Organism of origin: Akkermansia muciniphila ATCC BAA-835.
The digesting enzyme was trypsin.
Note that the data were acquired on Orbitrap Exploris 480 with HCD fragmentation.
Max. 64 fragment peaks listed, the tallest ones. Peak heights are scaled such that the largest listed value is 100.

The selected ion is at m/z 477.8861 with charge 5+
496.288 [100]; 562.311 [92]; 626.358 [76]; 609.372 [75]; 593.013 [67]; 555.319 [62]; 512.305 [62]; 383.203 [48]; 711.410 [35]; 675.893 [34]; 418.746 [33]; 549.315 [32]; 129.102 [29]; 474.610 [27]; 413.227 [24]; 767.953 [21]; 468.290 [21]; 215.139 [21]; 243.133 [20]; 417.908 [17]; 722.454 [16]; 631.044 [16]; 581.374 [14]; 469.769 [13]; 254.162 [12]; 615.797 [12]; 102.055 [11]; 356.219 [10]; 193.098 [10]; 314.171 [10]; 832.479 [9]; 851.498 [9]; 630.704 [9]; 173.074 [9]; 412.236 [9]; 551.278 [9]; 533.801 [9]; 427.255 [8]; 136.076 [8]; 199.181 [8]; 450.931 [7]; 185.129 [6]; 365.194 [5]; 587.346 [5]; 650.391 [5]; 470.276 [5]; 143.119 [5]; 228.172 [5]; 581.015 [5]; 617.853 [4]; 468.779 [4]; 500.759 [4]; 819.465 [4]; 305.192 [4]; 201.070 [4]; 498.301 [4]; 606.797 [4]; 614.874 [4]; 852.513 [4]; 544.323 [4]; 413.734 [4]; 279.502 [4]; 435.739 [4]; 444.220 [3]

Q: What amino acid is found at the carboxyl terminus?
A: R (arginine).

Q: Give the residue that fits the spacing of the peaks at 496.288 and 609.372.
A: The two peaks differ by 113.084; this matches leucine or isoleucine (L/I), residue mass 113.084.

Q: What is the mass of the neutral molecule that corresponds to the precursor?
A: M = (m/z − 1.00728) × 5 = 2384.394 Da.

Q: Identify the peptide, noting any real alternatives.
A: RPELLLELAVKGMVPHTRLGR (0.99)

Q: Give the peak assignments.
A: 418.746: y7++, 279.502: y7+++, 533.801: y9++, 562.311: y10++, 626.358: y11++, 417.908: y11+++, 675.893: y12++, 450.931: y12+++, 711.410: y13++, 474.610: y13+++, 767.953: y14++, 512.305: y14+++, 832.479: y15++, 555.319: y15+++, 593.013: y16+++, 630.704: y17+++, 427.255: y19^5, 254.162: b2, 383.203: b3, 496.288: b4, 609.372: b5, 305.192: b5++, 722.454: b6, 851.498: b7, 819.465: y7-NH3, 365.194: b3-H2O, 468.290: a4, 581.374: a5, 185.129: int. LA, 215.139: int. EL-CO, 228.172: int. VK, 243.133: int. EL, 314.171: int. ELA, 356.219: int. ELL, 102.055: Imm-E, 631.044: y17+++ isotope